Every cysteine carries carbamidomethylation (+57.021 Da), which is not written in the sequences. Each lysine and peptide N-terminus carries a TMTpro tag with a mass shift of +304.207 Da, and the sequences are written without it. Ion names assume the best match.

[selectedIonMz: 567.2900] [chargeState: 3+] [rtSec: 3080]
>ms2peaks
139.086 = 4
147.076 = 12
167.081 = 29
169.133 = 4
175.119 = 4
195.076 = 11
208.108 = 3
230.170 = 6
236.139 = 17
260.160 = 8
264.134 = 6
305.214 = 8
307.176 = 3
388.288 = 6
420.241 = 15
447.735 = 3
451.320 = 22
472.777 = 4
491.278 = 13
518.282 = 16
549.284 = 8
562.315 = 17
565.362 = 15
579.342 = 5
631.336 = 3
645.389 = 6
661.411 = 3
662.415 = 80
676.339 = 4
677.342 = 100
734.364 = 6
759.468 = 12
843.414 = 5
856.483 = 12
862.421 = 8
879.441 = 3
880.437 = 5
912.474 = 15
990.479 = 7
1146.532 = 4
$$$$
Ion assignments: y(1) +K 451.320, y(2) +N 565.362, y(3) +P 662.415, y(4) +P 759.468, b(1) +D 420.241, b(2) +A 491.278, b(3) +A 562.315, b(4) +D 677.342, y(3)-NH3 645.389, b(6)-H3PO4 843.414, cleaved tag 305.214
Best candidate: DAADPS(ph)PPNK
Match confidence: near certain
Chemical formula: C58[13C]14H117N14[15N]4O26P; Calculated monoisotopic mass: 1698.8475 Da; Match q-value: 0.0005; From protein: WW domain-containing adapter protein with coiled-coil (Wac, Q924H7); Location: 48-57; Protein's organism: Mus musculus

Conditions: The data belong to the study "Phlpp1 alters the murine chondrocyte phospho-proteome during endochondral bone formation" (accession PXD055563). Derived from Mus musculus. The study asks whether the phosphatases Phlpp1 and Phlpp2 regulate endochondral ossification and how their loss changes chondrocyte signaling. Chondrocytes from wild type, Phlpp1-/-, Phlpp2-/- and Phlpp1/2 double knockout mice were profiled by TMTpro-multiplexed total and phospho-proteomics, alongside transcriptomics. Recorded for this sample: material: chondrocytes; extract: phosphopeptide enriched (Fe-NTA); fraction: 11. Cleavage enzyme: trypsin. What were the spectra measured on? Orbitrap Fusion Lumos.